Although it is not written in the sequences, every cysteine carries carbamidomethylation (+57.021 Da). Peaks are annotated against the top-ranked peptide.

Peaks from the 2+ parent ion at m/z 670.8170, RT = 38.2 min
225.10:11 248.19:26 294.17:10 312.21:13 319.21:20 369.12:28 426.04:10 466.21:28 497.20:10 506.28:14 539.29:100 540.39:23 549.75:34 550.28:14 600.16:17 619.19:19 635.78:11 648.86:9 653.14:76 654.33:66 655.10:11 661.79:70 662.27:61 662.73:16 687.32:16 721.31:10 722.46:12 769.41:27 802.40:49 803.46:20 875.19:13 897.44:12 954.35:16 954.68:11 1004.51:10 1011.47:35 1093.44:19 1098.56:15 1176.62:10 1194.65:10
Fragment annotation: 539.29 is y5 | 661.79 is precursor-H2O++ | 654.33 is y6 | 802.40 is b8 | 1011.47 is y10 | 549.75 is y11++ | 369.12 is b4-H2O | 769.41 is y7 | 248.19 is y2 | 540.39 is y5 isotope | 803.46 is b8 isotope | 319.21 is y3 | 1093.44 is b11 | 687.32 is b7 | 954.35 is y9 | 1098.56 is y11 | 506.28 is y10++ | 312.21 is b3-H2O | 897.44 is y8 | 225.10 is b2-H2O | 1004.51 is b10-H2O | 1194.65 is b12 | 1176.62 is b12-H2O | 497.20 is y10-H2O++
Putative peptide: (+27.99)-ITSGGKDDGYATK (confidence 90%)
Formula: C56H89N15O23; Mass error: -4.6 ppm; Explained intensity: 66%; Bonds covered: 10 of 12; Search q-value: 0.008; Species: Prymnesium parvum

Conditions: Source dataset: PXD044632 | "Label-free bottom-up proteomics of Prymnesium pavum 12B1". Sample species: Prymnesium parvum. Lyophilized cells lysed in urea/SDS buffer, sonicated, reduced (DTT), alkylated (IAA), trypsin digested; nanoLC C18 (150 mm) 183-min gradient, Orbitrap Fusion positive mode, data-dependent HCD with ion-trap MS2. Conditions of this sample: strain: 12B1; material: lyophilized cell pellet; extract: tryptic peptides (urea/SDS lysate). For digestion, trypsin was used. Fragmentation by CID; spectra measured on Orbitrap Fusion. Fragments were measured at unit resolution, so match them within 0.5 m/z.